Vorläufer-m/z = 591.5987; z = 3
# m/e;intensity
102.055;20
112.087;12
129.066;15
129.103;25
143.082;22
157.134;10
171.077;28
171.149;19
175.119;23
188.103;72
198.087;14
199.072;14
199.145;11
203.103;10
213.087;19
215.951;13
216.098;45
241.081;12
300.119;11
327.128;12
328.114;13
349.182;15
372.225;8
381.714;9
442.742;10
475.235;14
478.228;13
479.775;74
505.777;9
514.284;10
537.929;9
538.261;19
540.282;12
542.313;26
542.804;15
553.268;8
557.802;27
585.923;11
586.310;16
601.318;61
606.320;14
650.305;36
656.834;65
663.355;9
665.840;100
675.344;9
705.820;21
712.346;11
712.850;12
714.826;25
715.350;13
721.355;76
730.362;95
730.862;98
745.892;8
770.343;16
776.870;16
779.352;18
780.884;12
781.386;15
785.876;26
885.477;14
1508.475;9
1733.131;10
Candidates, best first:
* NTEESSS(ph)PVRKESSR (prob. 0.95)
Modifications: phosphorylation on S7
Chemical formula: C66H114N23O32P
Monoisotopic mass: 1771.7738 Da
Precursor mass error: +0.3 ppm
Intensity explained: 59%
Organism: Homo sapiens
Neutral mass: 1771.774 Da
Peak identities: imm E = 102.055, imm R-NH3 = 112.087, y1+ = 175.119, a2+ = 188.103, b2-H2O+ = 198.087, b2-NH3+ = 199.072, b2+ = 216.098, b3-H2O+ = 327.128, b3-NH3+ = 328.114, y3+ = 349.182, y6++ = 381.714, y4+ = 478.228, y8++ = 479.775, y9-H3PO4++ = 514.284, y10-H3PO4++ = 557.802, parent-NH3+++ = 585.923, y11-H3PO4++ = 601.318, y5+ = 606.320, y11++ = 650.305, y12-H3PO4++ = 665.840, y12-H2O++ = 705.820, y12++ = 714.826, y13-H3PO4++ = 730.362, y13-H3PO4++ isotope = 730.862, y13-H2O++ = 770.343, y13++ = 779.352, y14-H3PO4++ = 780.884, y14-H3PO4++ isotope = 781.386

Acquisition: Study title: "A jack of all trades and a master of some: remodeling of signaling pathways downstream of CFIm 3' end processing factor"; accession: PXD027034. The sample was sourced from Homo sapiens. Conditions of this sample: material: cultured cells (cell line). Data acquired on Q Exactive HF.